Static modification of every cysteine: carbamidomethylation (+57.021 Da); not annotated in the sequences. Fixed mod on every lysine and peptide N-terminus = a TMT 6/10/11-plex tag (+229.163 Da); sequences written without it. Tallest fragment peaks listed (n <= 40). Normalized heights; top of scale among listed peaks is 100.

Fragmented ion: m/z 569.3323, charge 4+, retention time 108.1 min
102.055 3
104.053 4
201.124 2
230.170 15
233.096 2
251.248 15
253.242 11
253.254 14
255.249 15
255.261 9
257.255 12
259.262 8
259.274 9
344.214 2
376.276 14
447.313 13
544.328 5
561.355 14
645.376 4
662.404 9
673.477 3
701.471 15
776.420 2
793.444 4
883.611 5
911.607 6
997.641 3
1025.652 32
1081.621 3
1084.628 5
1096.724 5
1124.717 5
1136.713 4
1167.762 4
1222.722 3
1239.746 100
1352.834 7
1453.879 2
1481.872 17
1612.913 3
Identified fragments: 376.28 -> y1, 447.31 -> y2, 561.36 -> y3, 662.40 -> y4, 793.44 -> y5, 344.21 -> b1, 701.47 -> b2, 911.61 -> b4, 1025.65 -> b5, 1124.72 -> b6, 1239.75 -> b7, 1352.83 -> b8, 1481.87 -> b9, 1612.91 -> b10, 544.33 -> y3-17, 645.38 -> y4-17, 776.42 -> y5-17, 1222.72 -> b7-17, 673.48 -> a2, 883.61 -> a4, 1096.72 -> a6, 1453.88 -> a9, 233.10 -> internal MT, 102.06 -> imm. E, 104.05 -> imm. M, 230.17 -> intact tag
Peptide matches:
  NKPINVDIEMTNAK (prob. 99%)
Calculated mass: 2273.3022 Da
Mass error: -0.9 ppm
Explained intensity: 72%
Bond coverage: 12 of 13
Precursor neutral mass: 2273.300 Da
Order taken from the database: P3-I4

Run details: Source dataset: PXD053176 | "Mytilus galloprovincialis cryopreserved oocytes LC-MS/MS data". Sample origin: Mytilus galloprovincialis. Experimental condition: material: oocytes; multiplexed conditions: seawater control, DMSO 1.5 M, ethylene glycol 1.5 M, each cryoprotectant with flash freezing or monitored slow freezing; fraction: 6. The sample was digested using trypsin. Instrument | LTQ Orbitrap Elite.